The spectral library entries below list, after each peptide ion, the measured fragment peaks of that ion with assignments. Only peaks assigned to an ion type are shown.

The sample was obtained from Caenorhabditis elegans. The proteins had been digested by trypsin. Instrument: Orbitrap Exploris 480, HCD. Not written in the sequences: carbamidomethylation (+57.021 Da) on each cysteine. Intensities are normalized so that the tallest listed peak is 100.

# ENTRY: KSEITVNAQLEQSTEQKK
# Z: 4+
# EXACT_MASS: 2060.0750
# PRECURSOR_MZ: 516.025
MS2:
	559.305 Th / 100 [b(5)]
	541.295 Th / 92 [b(5)-H2O]
	545.789 Th / 71 [y(9)²⁺]
	601.305 Th / 70 [y(10)-NH3²⁺]
	702.356 Th / 62 [y(12)²⁺]
	720.385 Th / 57 [y(6)]
	977.485 Th / 54 [y(8)]
	458.259 Th / 51 [b(4)]
	658.375 Th / 51 [b(6)]
	1090.566 Th / 50 [y(9)]
	645.334 Th / 46 [y(11)²⁺]
	129.102 Th / 39 [y(1)-H2O]
	848.439 Th / 36 [y(7)]
	200.102 Th / 35 [int(AQ)]
	480.237 Th / 33 [y(8)-H2O²⁺]
	173.091 Th / 32 [b(3)²⁺]
	314.145 Th / 29 [int(NAQ)]
	600.812 Th / 29 [y(10)-H2O²⁺]
	831.413 Th / 26 [y(7)-NH3]
	693.843 Th / 26 [y(12)-NH3²⁺]
	147.112 Th / 25 [y(1)]
	158.091 Th / 24 [int(NA-CO)]
	609.818 Th / 24 [y(10)²⁺]
	843.454 Th / 22 [b(8)]
	186.087 Th / 21 [int(NA)]
	416.218 Th / 21 [y(7)-NH3²⁺]
	489.245 Th / 19 [y(8)²⁺]
	532.307 Th / 19 [y(4)]
	215.138 Th / 18 [int(IT)]
	633.352 Th / 18 [y(5)]
	345.176 Th / 17 [b(3)]
	772.412 Th / 16 [b(7)]
	197.128 Th / 16 [int(IT-H2O)]
	214.118 Th / 14 [int(VN)]
	640.364 Th / 14 [b(6)-H2O]
	424.726 Th / 13 [y(7)²⁺]
	531.313 Th / 13 [a(5)]
	243.133 Th / 13 [int(EI)]
	275.206 Th / 13 [y(2)]
	285.155 Th / 12 [int(VNA)]
	271.150 Th / 12 [b(5)-H2O²⁺]
	415.719 Th / 12 [y(7)-H2O²⁺]
	743.372 Th / 12 [y(13)-NH3²⁺]
	320.685 Th / 11 [b(6)-H2O²⁺]
	959.472 Th / 11 [y(8)-H2O]
	413.213 Th / 11 [int(VNAQ)]
	440.251 Th / 9 [b(4)-H2O]
	280.158 Th / 9 [b(5)²⁺]
	242.149 Th / 9 [int(QL)]
	755.391 Th / 8 [b(7)-NH3]
	130.086 Th / 8 [y(1)-NH3]
	403.266 Th / 8 [y(3)]
	954.484 Th / 8 [b(9)-NH3]
	422.229 Th / 8 [b(8)²⁺]
	427.228 Th / 7 [int(NAQL)]
	214.154 Th / 7 [int(QL-CO)]
	431.210 Th / 7 [int(SEIT)]
	317.183 Th / 7 [y(5)²⁺]
	1218.636 Th / 7 [y(10)]
	257.159 Th / 6 [int(QK)]
	1289.650 Th / 6 [y(11)]
END
Estimated probability: 99%

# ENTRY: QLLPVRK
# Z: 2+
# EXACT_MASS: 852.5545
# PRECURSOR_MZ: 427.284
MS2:
	499.333 Th / 100 [y(4)]
	418.278 Th / 55 [p-H2O²⁺]
	612.416 Th / 48 [y(5)]
	418.773 Th / 42 [p-NH3²⁺]
	214.154 Th / 27 [a(2)]
	250.170 Th / 26 [y(4)²⁺]
	354.230 Th / 20 [b(6)²⁺]
	224.138 Th / 19 [b(2)-H2O]
	242.149 Th / 15 [b(2)]
	197.127 Th / 15 [int(PV)]
	337.222 Th / 9 [b(3)-H2O]
	725.494 Th / 8 [y(6)]
	306.712 Th / 7 [y(5)²⁺]
	402.281 Th / 5 [y(3)]
	225.122 Th / 4 [b(2)-NH3]
	353.230 Th / 4 [int(PVR)]
	303.212 Th / 3 [y(2)]
	129.101 Th / 3 [y(1)-H2O]
	169.133 Th / 3 [int(PV-CO)]
	481.321 Th / 3 [y(4)-H2O]
	338.209 Th / 2 [b(3)-NH3]
	595.396 Th / 2 [y(5)-NH3]
	147.112 Th / 2 [y(1)]
END
Estimated probability: 99%

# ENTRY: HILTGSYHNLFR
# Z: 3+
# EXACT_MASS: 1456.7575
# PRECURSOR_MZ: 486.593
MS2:
	223.153 Th / 100 [a(2)]
	199.179 Th / 89 [int(IL-CO)]
	549.311 Th / 75 [y(4)]
	120.080 Th / 70 [immonium F]
	136.075 Th / 60 [immonium Y]
	251.149 Th / 48 [b(2)]
	686.371 Th / 45 [y(5)]
	175.118 Th / 43 [y(1)]
	547.768 Th / 42 [y(9)²⁺]
	343.689 Th / 34 [y(5)²⁺]
	228.133 Th / 33 [int(NL)]
	497.248 Th / 32 [y(8)²⁺]
	993.482 Th / 30 [y(8)]
	1094.537 Th / 28 [y(9)]
	227.174 Th / 28 [int(IL)]
	604.310 Th / 25 [y(10)²⁺]
	435.269 Th / 19 [y(3)]
	480.913 Th / 17 [p-NH3³⁺]
	609.333 Th / 13 [b(6)]
END
Estimated probability: 99%

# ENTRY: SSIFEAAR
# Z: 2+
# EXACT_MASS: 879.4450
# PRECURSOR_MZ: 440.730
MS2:
	593.300 Th / 100 [y(5)]
	446.234 Th / 35 [y(4)]
	706.385 Th / 25 [y(6)]
	120.080 Th / 19 [immonium F]
	317.191 Th / 16 [y(3)]
	270.143 Th / 16 [b(3)-H2O]
	147.075 Th / 15 [a(2)]
	175.070 Th / 12 [b(2)]
	173.127 Th / 10 [int(SI-CO)]
	175.118 Th / 10 [y(1)]
	233.164 Th / 8 [int(IF-CO)]
	261.158 Th / 5 [int(IF)]
	277.117 Th / 4 [int(FE)]
	793.415 Th / 3 [y(7)]
	157.060 Th / 3 [b(2)-H2O]
	246.154 Th / 3 [y(2)]
	300.165 Th / 3 [y(3)-NH3]
	288.155 Th / 3 [b(3)]
	297.154 Th / 3 [y(5)²⁺]
	229.128 Th / 3 [y(2)-NH3]
	428.221 Th / 2 [y(4)-H2O]
	158.091 Th / 2 [y(1)-NH3]
	201.121 Th / 2 [int(SI)]
	348.154 Th / 2 [int(FEA)]
	576.277 Th / 2 [y(5)-NH3]
	575.286 Th / 2 [y(5)-H2O]
	183.112 Th / 2 [int(SI-H2O)]
	775.411 Th / 2 [y(7)-H2O]
	249.121 Th / 1 [int(FE-CO)]
	429.207 Th / 1 [y(4)-NH3]
END
Estimated probability: 99%

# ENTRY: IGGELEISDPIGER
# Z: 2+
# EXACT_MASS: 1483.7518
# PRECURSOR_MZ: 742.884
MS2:
	571.315 Th / 100 [y(5)]
	773.375 Th / 64 [y(7)]
	1015.499 Th / 63 [y(9)]
	886.459 Th / 59 [y(8)]
	357.175 Th / 44 [b(4)]
	1128.582 Th / 30 [y(10)]
	244.091 Th / 20 [int(GGE)]
	243.133 Th / 16 [int(EL)]
	686.341 Th / 14 [y(6)]
	1371.667 Th / 13 [y(13)]
	599.300 Th / 13 [b(6)]
	329.181 Th / 12 [a(4)]
	171.112 Th / 11 [b(2)]
	442.263 Th / 10 [a(5)]
	300.155 Th / 10 [int(GEL)]
	175.118 Th / 9 [y(1)]
	339.165 Th / 9 [b(4)-H2O]
	1314.652 Th / 9 [y(12)]
	228.133 Th / 8 [b(3)]
	361.182 Th / 8 [y(3)]
	554.286 Th / 8 [y(5)-NH3]
	187.071 Th / 8 [int(GE)]
	470.258 Th / 7 [b(5)]
	215.137 Th / 5 [int(EL-CO)]
END
Estimated probability: 99%